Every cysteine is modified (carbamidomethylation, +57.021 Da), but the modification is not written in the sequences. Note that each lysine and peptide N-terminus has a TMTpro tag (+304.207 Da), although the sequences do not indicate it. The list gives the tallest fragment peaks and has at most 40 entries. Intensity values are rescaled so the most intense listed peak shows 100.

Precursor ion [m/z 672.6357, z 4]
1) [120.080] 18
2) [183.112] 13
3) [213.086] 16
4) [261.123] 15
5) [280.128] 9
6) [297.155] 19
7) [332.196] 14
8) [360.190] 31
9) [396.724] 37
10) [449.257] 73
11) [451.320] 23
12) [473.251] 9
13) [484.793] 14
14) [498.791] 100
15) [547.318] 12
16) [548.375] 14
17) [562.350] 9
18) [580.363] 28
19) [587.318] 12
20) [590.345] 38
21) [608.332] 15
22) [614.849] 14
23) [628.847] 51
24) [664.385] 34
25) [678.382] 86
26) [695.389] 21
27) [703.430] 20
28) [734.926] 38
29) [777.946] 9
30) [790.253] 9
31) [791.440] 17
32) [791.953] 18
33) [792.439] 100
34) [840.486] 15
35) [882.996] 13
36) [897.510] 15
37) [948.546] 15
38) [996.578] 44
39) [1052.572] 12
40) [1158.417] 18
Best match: GIDIHGVPYVINVTLPDEK
Confidence: high
Other contenders: none
Error: -2.0 ppm
Protein match: ATP-dependent RNA helicase DDX1 (DDX1, Q92499)
Interpreted peaks:
- 451.320: y1
- 580.363: y2
- 695.389: y3
- 792.439: y4
- 396.724: y4^2+
- 590.345: b3
- 703.430: b4
- 840.486: b5
- 897.510: b6
- 449.257: b6^2+
- 996.578: b7
- 498.791: b7^2+
- 547.318: b8^2+
- 628.847: b9^2+
- 678.382: b10^2+
- 734.926: b11^2+
- 791.953: b12^2+
- 948.546: b15^2+
- 882.996: b14-H2O^2+
- 562.350: a3
- 213.086: PD internal
- 261.123: PY internal
- 360.190: VPY internal
- 587.318: PYVIN internal

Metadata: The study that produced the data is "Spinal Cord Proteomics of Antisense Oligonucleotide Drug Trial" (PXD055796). Sample: Homo sapiens. The proteins had been digested by trypsin. Spectra from Orbitrap Astral, fragmentation method HCD.